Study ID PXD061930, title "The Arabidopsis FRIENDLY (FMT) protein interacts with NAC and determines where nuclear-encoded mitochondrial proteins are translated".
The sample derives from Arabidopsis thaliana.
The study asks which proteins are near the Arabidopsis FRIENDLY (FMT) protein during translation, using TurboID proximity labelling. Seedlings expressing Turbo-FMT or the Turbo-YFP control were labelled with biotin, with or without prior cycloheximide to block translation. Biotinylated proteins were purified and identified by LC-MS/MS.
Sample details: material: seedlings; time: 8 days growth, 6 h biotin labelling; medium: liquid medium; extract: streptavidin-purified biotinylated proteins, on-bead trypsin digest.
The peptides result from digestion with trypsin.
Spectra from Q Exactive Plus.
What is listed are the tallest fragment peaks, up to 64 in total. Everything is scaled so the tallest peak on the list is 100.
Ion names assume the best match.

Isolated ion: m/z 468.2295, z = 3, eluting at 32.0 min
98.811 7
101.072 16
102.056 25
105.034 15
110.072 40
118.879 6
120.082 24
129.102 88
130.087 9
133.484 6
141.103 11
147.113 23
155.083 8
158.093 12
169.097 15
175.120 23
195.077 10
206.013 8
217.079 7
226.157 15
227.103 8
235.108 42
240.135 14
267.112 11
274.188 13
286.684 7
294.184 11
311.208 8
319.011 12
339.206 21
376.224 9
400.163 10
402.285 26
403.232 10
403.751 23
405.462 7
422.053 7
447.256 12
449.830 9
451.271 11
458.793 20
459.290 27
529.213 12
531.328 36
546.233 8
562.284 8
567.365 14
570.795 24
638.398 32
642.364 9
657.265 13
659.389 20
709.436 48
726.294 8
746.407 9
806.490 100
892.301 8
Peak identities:
mz,ion
147.113,y1+
402.285,y3+
531.328,y4+
659.389,y5+
746.407,y6+
570.795,y9++
400.163,b3+
529.213,b4+
657.265,b5+
129.102,y1-H2O+
130.087,y1-NH3+
642.364,y5-NH3+
562.284,y9-NH3++
726.294,b6-H2O+
235.108,a2+
101.072,Imm-Q
102.056,Imm-E
110.072,Imm-H
120.082,Imm-F
Proposed sequence: DFHEQSQEVRK (high, 99%)
PTMs: none; Molecular formula: C59H91N19O21; Mass error: +2.1 ppm; Bond coverage: 8 of 10; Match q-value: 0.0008; Neutral mass: 1401.667 Da; Stretches of unproven order: D1-F2, V9-R10
Probably mixed in: KPAAVPPVR/2 at m/z 467.80, with y1+ 175.120, b2+ 226.157, y2+ 274.188, y5+ 567.365, y6+ 638.398, y7+ 709.436, y8+ 806.490